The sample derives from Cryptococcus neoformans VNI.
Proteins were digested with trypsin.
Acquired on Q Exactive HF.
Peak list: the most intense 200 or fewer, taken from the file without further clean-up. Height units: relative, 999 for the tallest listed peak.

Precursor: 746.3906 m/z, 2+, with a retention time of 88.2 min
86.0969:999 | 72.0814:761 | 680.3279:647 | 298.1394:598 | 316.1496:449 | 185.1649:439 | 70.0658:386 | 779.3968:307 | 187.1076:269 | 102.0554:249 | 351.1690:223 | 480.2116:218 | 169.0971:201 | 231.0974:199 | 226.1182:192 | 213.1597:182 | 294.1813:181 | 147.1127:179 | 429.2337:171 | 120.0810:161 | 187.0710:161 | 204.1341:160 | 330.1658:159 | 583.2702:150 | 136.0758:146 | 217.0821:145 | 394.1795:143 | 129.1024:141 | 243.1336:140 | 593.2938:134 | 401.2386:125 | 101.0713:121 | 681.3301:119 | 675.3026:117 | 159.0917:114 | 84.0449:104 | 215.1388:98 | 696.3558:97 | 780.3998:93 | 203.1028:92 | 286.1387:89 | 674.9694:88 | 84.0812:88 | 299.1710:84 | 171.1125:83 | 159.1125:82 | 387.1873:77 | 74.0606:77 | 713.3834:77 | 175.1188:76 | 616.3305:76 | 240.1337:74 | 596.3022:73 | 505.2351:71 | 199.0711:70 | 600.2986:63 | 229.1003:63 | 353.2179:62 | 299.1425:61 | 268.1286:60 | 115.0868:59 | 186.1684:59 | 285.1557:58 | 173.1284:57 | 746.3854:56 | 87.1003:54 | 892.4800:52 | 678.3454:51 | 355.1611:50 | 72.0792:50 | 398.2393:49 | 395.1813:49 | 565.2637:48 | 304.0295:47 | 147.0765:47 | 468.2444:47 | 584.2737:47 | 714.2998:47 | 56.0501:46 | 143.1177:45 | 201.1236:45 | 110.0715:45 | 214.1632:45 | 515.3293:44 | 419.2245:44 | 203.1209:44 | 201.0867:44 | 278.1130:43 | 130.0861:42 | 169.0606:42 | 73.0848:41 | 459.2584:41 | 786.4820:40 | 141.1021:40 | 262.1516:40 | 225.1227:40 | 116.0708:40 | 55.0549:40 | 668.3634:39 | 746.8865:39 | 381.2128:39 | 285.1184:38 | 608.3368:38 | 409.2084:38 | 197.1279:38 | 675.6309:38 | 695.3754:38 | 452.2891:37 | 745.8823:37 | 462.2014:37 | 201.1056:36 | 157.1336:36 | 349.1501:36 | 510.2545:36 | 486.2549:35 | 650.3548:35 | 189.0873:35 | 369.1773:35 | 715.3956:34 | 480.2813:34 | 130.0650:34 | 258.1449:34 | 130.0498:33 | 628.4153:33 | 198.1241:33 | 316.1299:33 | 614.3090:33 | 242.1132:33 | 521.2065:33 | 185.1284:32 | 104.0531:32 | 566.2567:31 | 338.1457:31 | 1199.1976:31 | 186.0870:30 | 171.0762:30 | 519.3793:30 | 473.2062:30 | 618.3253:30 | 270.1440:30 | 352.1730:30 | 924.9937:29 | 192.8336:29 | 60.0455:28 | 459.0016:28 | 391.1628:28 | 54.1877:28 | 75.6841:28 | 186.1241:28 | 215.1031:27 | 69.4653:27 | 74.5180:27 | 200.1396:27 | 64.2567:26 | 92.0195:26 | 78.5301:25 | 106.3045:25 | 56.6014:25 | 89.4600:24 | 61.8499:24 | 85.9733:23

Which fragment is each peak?
147.11 → y1
204.13 → y2
351.17 → y3
480.21 → y4
593.29 → y5
680.33 → y6
779.40 → y7
892.48 → y8
187.11 → b2
316.15 → b3
429.23 → b4
486.25 → b5
600.30 → b6
713.38 → b7
129.10 → y1-H2O
130.09 → y1-NH3
186.12 → y2-H2O
462.20 → y4-H2O
616.33 → y6-CH4SO
715.40 → y7-CH4SO
169.10 → b2-H2O
298.14 → b3-H2O
468.24 → b5-H2O
583.27 → b6-NH3
695.38 → b7-H2O
696.36 → b7-NH3
159.11 → a2
401.24 → a4
746.39 → precursor++
143.12 → internal LG-CO
171.11 → internal LG
173.13 → internal SL-CO
185.16 → internal LV-CO
189.09 → internal SE-CO
199.07 → internal SE-H2O
201.12 → internal SL
213.16 → internal LV
215.14 → internal EL-CO
217.08 → internal SE
225.12 → internal EL-H2O
243.13 → internal EL
285.16 → internal LGN
330.17 → internal SEL
387.19 → internal SELG
398.24 → internal LGNL
60.05 → immonium S
72.08 → immonium V
84.04 → immonium E-H2O
84.08 → immonium K-NH3
86.10 → immonium L/I
102.06 → immonium E
104.05 → immonium M
73.08 → immonium V 13C
87.10 → immonium L/I 13C
186.17 → internal LV-CO 13C
214.16 → internal LV 13C
299.14 → b3-H2O 13C
352.17 → y3 13C
584.27 → b6-NH3 13C
681.33 → y6 13C
746.89 → precursor++ 13C
780.40 → y7 13C

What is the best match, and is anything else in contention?
VSELGNLVSLEM[Oxidation]GK (near certain, 99%)

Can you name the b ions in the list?
b2, b3, b4, b5, b6 and b7.

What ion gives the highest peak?
At m/z 86.0969: immonium L/I, corresponding to the immonium ion of leucine or isoleucine.

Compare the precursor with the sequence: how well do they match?
The mass error is +1.1 ppm, as the calculated m/z is 746.3898.

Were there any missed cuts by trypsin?
No, none.